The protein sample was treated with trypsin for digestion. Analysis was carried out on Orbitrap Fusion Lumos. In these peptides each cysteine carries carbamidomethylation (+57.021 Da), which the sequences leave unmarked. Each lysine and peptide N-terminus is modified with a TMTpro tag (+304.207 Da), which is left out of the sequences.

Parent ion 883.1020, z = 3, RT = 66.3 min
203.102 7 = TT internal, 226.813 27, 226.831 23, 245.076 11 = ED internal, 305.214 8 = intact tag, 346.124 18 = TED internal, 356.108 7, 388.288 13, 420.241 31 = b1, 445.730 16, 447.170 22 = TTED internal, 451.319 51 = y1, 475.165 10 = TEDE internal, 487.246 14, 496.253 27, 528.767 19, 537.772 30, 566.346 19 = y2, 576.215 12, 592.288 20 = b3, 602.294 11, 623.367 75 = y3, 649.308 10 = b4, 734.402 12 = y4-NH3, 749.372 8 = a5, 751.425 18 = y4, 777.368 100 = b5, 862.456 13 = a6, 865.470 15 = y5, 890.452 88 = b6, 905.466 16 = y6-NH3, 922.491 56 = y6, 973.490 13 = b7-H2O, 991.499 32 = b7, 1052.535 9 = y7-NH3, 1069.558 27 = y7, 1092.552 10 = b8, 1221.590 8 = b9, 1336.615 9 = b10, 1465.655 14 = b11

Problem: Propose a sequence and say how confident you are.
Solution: N(deam)GDGQITTEDELFGNQGDK
Confidence: near certain, 99%